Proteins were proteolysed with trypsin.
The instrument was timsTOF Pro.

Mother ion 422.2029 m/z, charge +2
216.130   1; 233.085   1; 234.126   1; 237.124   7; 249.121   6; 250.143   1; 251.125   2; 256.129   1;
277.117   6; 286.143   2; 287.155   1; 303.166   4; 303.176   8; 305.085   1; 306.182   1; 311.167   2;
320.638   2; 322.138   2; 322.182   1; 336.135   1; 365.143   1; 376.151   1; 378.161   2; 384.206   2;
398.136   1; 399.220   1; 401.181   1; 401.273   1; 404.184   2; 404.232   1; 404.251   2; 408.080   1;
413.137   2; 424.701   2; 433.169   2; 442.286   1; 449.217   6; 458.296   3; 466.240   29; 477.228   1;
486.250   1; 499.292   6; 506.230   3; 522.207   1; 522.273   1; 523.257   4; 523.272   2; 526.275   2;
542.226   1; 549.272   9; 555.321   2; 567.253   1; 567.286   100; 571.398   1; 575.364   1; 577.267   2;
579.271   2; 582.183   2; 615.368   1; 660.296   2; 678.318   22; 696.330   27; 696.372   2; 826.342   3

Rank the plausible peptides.
FETYGAR - 95%

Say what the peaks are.
249.121 = a2, 277.117 = b2, 303.176 = y3, 322.138 = internal TYG, 378.161 = b3, 449.217 = y4-NH3, 466.240 = y4, 549.272 = y5-H2O, 567.286 = y5, 678.318 = y6-H2O, 696.330 = y6

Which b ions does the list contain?
b2 and b3.

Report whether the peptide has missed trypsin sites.
Zero.

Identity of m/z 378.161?
The annotation at m/z 378.161 is b3, which stands for the first 3 residues (FET), charge 1+.